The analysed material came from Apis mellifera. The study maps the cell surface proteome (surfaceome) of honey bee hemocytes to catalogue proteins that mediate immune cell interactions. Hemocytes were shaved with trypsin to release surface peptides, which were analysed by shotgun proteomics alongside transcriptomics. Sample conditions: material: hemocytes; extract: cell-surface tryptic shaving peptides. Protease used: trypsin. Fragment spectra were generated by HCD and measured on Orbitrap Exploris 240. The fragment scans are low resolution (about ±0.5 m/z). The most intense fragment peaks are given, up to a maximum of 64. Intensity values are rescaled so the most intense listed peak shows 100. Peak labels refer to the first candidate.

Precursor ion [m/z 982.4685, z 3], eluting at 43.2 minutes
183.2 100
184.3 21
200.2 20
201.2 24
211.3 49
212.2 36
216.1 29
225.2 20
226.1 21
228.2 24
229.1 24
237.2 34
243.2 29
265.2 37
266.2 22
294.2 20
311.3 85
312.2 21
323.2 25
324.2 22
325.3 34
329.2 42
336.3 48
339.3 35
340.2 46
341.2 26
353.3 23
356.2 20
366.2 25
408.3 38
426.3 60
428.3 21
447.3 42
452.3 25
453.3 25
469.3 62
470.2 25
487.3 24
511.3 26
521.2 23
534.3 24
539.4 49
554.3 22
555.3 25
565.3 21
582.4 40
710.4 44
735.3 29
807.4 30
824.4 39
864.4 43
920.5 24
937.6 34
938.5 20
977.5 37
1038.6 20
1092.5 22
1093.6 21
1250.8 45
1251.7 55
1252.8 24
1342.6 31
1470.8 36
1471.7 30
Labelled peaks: 201.2 [b2] | 329.2 [b3] | 408.3 [b4-H2O] | 426.3 [b4] | 447.3 [y3] | 534.3 [y4] | 539.4 [b5] | 735.3 [y6] | 864.4 [y7] | 977.5 [y8] | 1092.5 [y9] | 1342.6 [y11] | 1470.8 [y13] | 1471.7 [y13 iso1]
Sequence: ISQPIPNQELQNLGASYDIESNSHQY
Assignment confidence: almost certain, 99%
Modified residues: none
Calculated monoisotopic mass: 2944.3839 Da
Share of listed intensity explained: 24%
Bond coverage: 12 of 25
Protein's organism: Apis mellifera
Precursor neutral mass: 2944.384 Da
Cleavage: one end was not made by the enzyme